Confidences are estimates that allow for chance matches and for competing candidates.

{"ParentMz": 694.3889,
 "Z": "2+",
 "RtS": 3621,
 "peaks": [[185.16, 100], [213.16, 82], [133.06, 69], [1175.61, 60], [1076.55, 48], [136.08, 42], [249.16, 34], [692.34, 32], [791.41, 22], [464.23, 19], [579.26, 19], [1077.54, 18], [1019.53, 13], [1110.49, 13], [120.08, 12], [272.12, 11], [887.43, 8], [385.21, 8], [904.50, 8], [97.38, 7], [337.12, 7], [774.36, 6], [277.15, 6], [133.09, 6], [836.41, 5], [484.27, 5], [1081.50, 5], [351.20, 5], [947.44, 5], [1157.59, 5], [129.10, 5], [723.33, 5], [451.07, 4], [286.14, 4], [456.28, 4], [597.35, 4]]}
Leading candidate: LVVGDLVIDTSEK
Est. probability: 99%
Modifications: none
Chemical formula: C61H106N14O22
Precursor error: +1.9 ppm
Bonds covered: 8 of 12
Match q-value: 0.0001
Protein: Multisubstrate pseudouridine synthase 7 (PUS7, Q08647)
Location: 474-486
Protein's organism: Saccharomyces cerevisiae
Neutral mass: 1386.763 Da
Residues the ladder does not order: L1-V2, T10-K13
Matched peaks:
- y1-H2O, 129.10
- a2, 185.16
- b2, 213.16
- int VGD, 272.12
- int GDL, 286.14
- int VGDL, 385.21
- a5, 456.28
- y4, 464.23
- b5, 484.27
- y5, 579.26
- b6, 597.35
- y6, 692.34
- y7, 791.41
- y8, 904.50
- y9, 1019.53
- y10, 1076.55
- y11-H2O, 1157.59
- y11, 1175.61

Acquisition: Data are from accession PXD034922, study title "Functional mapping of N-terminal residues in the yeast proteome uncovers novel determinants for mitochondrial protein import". Sampled organism(s): Saccharomyces cerevisiae. Experimental condition: strain: BY4741; material: cells; genotype: NAT3-protein A tagged; treatment: bait Nat3p (NatB); extract: IgG affinity purification of translating ribosomes (sel-TRAP). The enzyme used for digestion was trypsin. Which instrument and fragmentation? Q Exactive and HCD.